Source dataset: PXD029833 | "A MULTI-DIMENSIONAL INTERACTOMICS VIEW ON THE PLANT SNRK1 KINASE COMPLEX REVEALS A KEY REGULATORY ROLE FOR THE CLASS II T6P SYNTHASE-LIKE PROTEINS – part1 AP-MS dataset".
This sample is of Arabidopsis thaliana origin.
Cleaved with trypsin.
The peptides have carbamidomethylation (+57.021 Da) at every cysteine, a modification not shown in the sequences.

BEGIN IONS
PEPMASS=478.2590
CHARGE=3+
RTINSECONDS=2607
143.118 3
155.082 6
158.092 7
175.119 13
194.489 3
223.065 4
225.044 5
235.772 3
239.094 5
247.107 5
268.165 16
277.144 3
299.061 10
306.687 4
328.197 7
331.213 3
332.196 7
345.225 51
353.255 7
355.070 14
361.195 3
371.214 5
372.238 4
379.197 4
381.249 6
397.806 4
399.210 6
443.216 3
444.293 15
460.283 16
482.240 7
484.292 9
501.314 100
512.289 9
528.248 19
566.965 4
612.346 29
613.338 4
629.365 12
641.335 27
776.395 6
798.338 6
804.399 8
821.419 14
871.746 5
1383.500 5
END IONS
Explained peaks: 175.119 y1 +R; 345.225 y3 +GL; 444.293 y4 +V; 501.314 y5 +G; 268.165 b3 +LPG; 381.249 b4 +L; 512.289 b5 +M; 641.335 b6 +E; 804.399 b7 +Y; 158.092 y1-NH3; 328.197 y3-NH3; 484.292 y5-NH3; 612.346 y6-NH3; 353.255 a4; 613.338 a6; 155.082 PG internal; 528.248 PGLME internal
Assignment: LPGLMEYQGVGLR (confidence 99%)
Modifications: none
Monoisotopic mass: 1431.7544 Da
Precursor error: +0.5 ppm
Explained intensity: 66%
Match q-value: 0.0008
Neutral mass: 1431.755 Da